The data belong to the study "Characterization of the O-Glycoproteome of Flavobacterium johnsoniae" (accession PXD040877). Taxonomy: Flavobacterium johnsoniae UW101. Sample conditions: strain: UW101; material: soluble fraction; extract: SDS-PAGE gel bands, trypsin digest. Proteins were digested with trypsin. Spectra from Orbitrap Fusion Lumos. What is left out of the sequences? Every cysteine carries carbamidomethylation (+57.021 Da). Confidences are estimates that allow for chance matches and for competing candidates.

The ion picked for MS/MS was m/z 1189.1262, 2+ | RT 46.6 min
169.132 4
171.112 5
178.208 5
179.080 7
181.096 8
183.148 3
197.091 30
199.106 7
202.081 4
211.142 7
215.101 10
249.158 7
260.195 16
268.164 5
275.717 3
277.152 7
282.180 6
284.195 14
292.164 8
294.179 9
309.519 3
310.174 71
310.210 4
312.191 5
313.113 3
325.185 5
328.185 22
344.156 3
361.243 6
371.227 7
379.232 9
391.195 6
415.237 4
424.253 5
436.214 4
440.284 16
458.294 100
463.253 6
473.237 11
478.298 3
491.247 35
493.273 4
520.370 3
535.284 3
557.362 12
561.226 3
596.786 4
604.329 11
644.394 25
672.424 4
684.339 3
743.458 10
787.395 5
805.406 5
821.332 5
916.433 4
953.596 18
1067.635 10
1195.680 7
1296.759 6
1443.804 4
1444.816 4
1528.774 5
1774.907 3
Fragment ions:
m/z 171.112: int PT-CO
m/z 181.096: int PT-H2O
m/z 183.148: int PI-CO
m/z 197.091: b2-H2O
m/z 199.106: int PT
m/z 202.081: int NS
m/z 211.142: int PI
m/z 215.101: b2
m/z 249.158: int LY-CO
m/z 260.195: y2
m/z 277.152: int LY
m/z 294.179: int PTL-H2O
m/z 310.174: b3-H2O
m/z 310.210: int PIV
m/z 312.191: int PTL
m/z 325.185: int NPI
m/z 328.185: b3
m/z 344.156: int TQN
m/z 361.243: y3
m/z 391.195: int YIN
m/z 424.253: int NPIV
m/z 440.284: y4-H2O
m/z 458.294: y4
m/z 463.253: a4
m/z 473.237: b4-H2O
m/z 491.247: b4
m/z 557.362: y5
m/z 604.329: b5
m/z 644.394: y6
m/z 743.458: y7
m/z 787.395: b7-H2O
m/z 805.406: b7
m/z 916.433: b8-H2O
m/z 953.596: y9
m/z 1067.635: y10
m/z 1443.804: y13
m/z 1444.816: y13+i
Interpretation: (+42.01)-ATLYINSEFTQNPIVSVPTLK
How sure: strong
Lower-ranked matches: none found
Chemical formula: C109H173N25O34 | Explained intensity: 79% | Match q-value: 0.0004 | Protein match: Uncharacterized protein (Fjoh_1443, A5FJZ0) | Observed mass: 2376.238 Da | Order not fixed by the main ion series: A1-T2, N6-S7, F9-Q11, P13-I14, L20-K21